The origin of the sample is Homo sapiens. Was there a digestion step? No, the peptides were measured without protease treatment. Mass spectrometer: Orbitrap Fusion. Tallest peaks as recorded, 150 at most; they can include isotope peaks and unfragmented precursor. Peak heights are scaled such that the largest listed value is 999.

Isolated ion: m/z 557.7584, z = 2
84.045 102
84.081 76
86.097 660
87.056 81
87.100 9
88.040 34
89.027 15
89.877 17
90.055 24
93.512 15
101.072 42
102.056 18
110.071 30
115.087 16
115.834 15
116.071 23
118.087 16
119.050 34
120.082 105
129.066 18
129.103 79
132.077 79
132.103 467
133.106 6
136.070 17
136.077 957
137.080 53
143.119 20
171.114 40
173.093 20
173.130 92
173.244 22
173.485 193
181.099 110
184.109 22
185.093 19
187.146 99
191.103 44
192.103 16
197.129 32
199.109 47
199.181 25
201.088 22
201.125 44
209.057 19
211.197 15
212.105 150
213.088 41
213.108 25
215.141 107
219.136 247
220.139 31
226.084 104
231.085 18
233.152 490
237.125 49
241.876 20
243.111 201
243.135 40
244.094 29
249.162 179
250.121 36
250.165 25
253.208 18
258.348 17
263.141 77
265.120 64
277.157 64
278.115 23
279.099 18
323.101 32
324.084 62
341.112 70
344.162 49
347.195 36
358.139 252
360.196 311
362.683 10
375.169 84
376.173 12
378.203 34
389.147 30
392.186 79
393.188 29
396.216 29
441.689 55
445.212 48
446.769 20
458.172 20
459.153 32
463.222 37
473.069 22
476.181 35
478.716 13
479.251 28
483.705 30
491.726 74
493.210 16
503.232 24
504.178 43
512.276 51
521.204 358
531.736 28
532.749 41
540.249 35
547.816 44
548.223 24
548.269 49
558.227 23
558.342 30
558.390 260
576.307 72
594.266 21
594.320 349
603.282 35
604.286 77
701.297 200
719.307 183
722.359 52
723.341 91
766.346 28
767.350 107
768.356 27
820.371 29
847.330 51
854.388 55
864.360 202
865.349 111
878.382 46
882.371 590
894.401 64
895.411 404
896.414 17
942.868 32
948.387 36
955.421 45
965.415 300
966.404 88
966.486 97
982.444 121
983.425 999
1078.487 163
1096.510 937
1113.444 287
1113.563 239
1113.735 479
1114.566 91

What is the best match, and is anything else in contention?
  NQDYPTYTI (0.99)

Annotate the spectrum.
- y1, 132.103
- y2, 233.152
- y3, 396.216
- y5, 594.320
- b2, 243.111
- b3, 358.139
- b4, 521.204
- b6, 719.307
- b7, 882.371
- b8, 983.425
- y2-H2O, 215.141
- y3-H2O, 378.203
- y4-H2O, 479.251
- y5-H2O, 576.307
- b2-NH3, 226.084
- b3-NH3, 341.112
- b4-NH3, 504.178
- b6-H2O, 701.297
- b7-H2O, 864.360
- b7-NH3, 865.349
- b8-H2O, 965.415
- a1, 87.056
- a4, 493.210
- a8, 955.421
- PT-CO internal, 171.114
- PT-H2O internal, 181.099
- PT internal, 199.109
- TY-CO internal, 237.125
- QD internal, 244.094
- TY internal, 265.120
- DY internal, 279.099
- PTYT internal, 463.222
- immonium Q-NH3, 84.045
- immonium L/I, 86.097
- immonium D, 88.040
- immonium Q, 101.072
- immonium Y, 136.077
- immonium L/I M+1, 87.100
- y1 M+1, 133.106
- immonium Y M+1, 137.080
Probably mixed in: YLDPNYQSI (2+, m/z 556.77): y2 219.136, b2 277.157, y3 347.195, b3 392.186, b5 603.282, b6 766.346